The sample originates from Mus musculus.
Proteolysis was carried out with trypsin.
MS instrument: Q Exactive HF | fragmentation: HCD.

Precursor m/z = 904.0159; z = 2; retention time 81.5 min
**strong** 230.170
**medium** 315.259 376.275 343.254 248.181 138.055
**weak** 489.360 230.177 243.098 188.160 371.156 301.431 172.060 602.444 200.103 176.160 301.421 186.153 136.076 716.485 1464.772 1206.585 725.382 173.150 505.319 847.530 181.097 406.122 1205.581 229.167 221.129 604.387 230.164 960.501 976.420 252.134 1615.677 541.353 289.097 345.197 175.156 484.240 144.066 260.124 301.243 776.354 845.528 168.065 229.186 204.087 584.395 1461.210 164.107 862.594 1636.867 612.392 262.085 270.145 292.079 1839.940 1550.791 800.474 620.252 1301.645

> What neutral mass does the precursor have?
In daltons, 1806.017, from (m/z − 1.00728) × 2.

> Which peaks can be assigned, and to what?
y1 376.275; y2 489.360; y3 602.444; y4 716.485; y5 847.530; y11 1464.772; b1 343.254; b3 541.353; b4 612.392; b6 800.474; b7 960.501; b9 1205.581; b10-NH3 1301.645; a1 315.259; a4 584.395; internal PTA-H2O 252.134; internal TAS 260.124; internal PTA 270.145; internal C[Carbamidomethyl]MN 406.122; cleaved tag 230.170; b9 M+1 1206.585

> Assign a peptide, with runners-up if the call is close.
{"[TMT6plex]-LPTASTC[Carbamidomethyl]MNLLK[TMT6plex]": "almost certain, 99%"}

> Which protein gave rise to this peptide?
Ubiquitin-protein ligase E3C (Ube3c, Q80U95), residues 1045 to 1056.

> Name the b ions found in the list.
b1, b3, b4, b6, b7 and b9.

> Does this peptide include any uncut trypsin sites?
No missed sites.